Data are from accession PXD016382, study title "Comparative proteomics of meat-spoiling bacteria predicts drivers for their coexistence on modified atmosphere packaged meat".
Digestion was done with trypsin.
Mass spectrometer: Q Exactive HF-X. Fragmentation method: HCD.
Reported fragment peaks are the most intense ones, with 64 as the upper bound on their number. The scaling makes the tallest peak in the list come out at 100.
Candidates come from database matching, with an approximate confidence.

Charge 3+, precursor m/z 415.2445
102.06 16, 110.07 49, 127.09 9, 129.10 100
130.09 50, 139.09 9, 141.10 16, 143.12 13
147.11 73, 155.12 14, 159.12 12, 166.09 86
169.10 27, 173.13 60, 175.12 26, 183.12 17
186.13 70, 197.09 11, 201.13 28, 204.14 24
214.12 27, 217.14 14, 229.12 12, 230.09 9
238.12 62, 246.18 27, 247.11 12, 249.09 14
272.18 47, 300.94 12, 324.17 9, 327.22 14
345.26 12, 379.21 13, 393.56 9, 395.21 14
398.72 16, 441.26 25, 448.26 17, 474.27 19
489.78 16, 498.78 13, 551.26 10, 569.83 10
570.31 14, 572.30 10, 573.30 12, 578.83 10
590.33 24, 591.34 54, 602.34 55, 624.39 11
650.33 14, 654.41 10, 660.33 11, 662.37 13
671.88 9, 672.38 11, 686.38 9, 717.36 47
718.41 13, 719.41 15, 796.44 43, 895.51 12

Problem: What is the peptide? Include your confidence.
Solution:
#1 RVANEDTLVVK - firm, 99%

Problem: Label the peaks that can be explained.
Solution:
102.06	Imm-E
129.10	y1-H2O
130.09	y1-NH3
147.11	y1
173.13	y3^2
246.18	y2
327.22	b3
345.26	y3
441.26	b4